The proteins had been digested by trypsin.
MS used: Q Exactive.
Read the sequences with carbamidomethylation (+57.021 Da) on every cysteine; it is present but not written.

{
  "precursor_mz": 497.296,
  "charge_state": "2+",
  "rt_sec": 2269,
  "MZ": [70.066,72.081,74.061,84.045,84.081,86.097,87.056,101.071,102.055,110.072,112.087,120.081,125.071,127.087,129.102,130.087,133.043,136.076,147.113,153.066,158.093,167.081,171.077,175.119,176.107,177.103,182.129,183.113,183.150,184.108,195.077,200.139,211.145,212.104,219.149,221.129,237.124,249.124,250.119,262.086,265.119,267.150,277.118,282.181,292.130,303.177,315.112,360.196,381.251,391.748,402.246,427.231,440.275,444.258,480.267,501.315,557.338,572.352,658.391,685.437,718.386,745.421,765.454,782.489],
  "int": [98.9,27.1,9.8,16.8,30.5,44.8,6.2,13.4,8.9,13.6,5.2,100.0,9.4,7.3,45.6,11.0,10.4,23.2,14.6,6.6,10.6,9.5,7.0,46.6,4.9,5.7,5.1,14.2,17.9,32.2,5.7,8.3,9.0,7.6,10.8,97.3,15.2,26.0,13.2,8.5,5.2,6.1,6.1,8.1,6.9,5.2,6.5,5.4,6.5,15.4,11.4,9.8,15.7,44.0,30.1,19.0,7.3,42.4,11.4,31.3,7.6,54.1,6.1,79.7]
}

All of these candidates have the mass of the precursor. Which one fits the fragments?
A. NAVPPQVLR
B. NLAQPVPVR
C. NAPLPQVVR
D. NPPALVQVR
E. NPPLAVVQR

E, i.e. NPPLAVVQR. Count of matched b and y ions: 2 for A, 3 for B, 3 for C, 8 for D and 10 for E.

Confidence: very strong, 99%
Ion assignments: 70.07 is immonium P, 782.49 is y7, 175.12 is y1, 86.10 is immonium L/I, 572.35 is y5, 184.11 is a2, 685.44 is y6, 72.08 is immonium V, 501.32 is y4, 84.05 is immonium Q-NH3, 440.28 is y8++, 391.75 is y7++, 101.07 is immonium Q, 402.25 is y3, 158.09 is y1-NH3, 282.18 is int. PLA, 212.10 is b2, 292.13 is b3-NH3, 381.25 is int. PLAV, 87.06 is a1, 195.08 is b2-NH3, 303.18 is y2, 112.09 is immonium R-NH3